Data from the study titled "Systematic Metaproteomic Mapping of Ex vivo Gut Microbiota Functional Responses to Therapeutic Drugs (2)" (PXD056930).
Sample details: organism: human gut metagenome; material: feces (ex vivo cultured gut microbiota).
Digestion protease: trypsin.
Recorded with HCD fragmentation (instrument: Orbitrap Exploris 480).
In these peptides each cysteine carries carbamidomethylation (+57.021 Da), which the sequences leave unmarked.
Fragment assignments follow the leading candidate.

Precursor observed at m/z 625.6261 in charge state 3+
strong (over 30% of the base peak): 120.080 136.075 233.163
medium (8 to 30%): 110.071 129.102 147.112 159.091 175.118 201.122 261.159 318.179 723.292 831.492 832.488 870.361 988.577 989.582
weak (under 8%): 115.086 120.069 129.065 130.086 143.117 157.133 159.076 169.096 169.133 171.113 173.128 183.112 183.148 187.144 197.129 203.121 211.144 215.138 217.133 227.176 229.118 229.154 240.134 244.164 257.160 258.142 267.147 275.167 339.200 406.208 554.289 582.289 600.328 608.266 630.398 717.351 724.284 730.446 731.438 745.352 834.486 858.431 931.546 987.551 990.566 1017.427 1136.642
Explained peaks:
imm. F 120.080
y1-H2O 129.102
y1-NH3 130.086
imm. Y 136.075
y1 147.112
b2 240.134
y2-H2O 257.160
y2-NH3 258.142
y2 275.167
y3 406.208
a6 554.289
b6 582.289
y5 608.266
a7 717.351
y6 723.292
b7 745.352
b8 858.431
y7 870.361
y8 1017.427
ID: (pyro)-QKDGVAYLFFDSDMQK 99%
Intensity explained: 46% | Backbone bonds with an ion: 10 of 15 | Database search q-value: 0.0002 | Observed mass: 1873.856 Da